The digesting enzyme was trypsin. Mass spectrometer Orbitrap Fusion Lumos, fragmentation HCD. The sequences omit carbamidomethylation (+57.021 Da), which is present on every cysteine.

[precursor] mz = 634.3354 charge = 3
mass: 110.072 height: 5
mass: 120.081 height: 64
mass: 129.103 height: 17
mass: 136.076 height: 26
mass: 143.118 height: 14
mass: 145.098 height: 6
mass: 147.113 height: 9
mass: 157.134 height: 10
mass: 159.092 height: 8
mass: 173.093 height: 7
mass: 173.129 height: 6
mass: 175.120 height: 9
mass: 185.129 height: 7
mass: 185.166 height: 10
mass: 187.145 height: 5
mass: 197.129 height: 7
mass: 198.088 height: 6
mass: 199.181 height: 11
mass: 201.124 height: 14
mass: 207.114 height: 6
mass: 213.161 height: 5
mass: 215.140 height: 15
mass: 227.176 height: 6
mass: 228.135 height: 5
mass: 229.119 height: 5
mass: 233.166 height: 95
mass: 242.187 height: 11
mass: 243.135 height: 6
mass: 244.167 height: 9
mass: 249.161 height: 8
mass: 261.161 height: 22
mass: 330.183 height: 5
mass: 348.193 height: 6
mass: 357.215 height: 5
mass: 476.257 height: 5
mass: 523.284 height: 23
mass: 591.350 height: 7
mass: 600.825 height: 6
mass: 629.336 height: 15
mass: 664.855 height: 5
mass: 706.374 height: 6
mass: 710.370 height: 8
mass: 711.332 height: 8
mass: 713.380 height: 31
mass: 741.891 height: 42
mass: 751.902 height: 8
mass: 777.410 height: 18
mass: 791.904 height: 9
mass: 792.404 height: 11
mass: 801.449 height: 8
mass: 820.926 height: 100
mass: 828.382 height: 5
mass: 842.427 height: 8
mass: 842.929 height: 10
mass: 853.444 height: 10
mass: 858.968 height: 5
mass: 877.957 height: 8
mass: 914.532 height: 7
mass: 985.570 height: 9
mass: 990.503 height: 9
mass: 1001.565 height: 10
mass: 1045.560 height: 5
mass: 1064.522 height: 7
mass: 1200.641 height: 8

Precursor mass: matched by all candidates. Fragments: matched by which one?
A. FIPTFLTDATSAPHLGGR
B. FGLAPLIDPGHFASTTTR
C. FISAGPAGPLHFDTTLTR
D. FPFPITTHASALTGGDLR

Answer: C (FISAGPAGPLHFDTTLTR). The counts of b and y ions that match are 3 for A, 2 for B, 16 for C and 1 for D.

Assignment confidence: 99%
Fragment matches: {"y1": 175.120, "y5": 591.350, "y6": 706.374, "y7": 853.444, "y8": 990.503, "y10": 1200.641, "y10²⁺": 600.825, "y11²⁺": 629.336, "y12²⁺": 664.855, "y13²⁺": 713.380, "y14²⁺": 741.891, "y15²⁺": 777.410, "y16²⁺": 820.926, "b2": 261.161, "b3": 348.193, "b5": 476.257, "b3-H2O": 330.183, "a2": 233.166, "internal-IS-CO": 173.129, "internal-TL-CO": 187.145, "internal-TL-H2O": 197.129, "internal-IS": 201.124, "internal-TL": 215.140, "H immonium": 110.072, "F immonium": 120.081}